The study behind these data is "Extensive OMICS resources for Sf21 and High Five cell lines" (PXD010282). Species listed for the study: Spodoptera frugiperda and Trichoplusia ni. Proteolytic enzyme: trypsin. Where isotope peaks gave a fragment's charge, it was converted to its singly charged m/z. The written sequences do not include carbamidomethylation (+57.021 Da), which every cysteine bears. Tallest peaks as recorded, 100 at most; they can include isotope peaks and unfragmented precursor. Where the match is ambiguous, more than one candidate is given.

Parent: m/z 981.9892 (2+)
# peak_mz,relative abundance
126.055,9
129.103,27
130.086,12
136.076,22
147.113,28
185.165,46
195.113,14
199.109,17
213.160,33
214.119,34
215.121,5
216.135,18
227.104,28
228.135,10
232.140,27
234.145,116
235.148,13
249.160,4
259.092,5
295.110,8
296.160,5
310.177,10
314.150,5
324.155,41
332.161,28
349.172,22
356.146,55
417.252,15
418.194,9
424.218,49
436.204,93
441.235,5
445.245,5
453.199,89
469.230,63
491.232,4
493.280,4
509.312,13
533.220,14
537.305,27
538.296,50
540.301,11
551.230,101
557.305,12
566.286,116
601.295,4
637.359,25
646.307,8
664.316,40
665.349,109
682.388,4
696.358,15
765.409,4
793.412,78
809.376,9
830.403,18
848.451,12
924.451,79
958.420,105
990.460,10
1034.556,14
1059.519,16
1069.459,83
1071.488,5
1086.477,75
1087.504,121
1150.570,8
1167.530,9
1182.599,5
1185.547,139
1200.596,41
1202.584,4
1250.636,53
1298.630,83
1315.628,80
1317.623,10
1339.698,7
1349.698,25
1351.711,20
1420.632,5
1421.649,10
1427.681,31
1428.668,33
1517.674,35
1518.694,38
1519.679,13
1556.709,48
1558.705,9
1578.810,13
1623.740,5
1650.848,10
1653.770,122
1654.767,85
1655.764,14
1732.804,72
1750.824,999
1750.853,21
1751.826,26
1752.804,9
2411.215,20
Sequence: VLPPEELVQMYIDSDSK
Assignment confidence: 99%
Precursor error: -0.9 ppm; Protein: Nuclear pore complex protein Nup133 (LOC113492995, A0A7E5VE26); Protein positions: 1000-1016; Protein's organism: Trichoplusia ni; Order not shown by the fragments: V1-L2, M10-Y11
Fragment assignments:
129.103: y1-H2O
130.086: y1-NH3
136.076: Y immonium
147.113: y1
185.165: a2
195.113: internal-PP
199.109: internal-PE-CO
213.160: b2
216.135: y2-H2O
227.104: internal-PE
228.135: internal-VQ
234.145: y2
235.148: y2 isotope
259.092: internal-EE
295.110: internal-MY
324.155: internal-PPE
349.172: y3
356.146: internal-PEE
418.194: y4-H2O
436.204: y4
453.199: internal-PPEE
469.230: internal-PEEL
533.220: y5-H2O
551.230: y5
566.286: internal-PPEEL
637.359: a6
646.307: y6-H2O
664.316: y6
665.349: b6
696.358: internal-PEELVQ
809.376: y7-H2O
958.420: y8
1069.459: y9-NH3
1086.477: y9
1167.530: y10-H2O
1185.547: y10
1298.630: y11
1427.681: y12
1556.709: y13
1653.770: y14
1654.767: y14 isotope
1655.764: y14 2nd isotope
1732.804: y15-H2O
1750.824: y15
1751.826: y15 isotope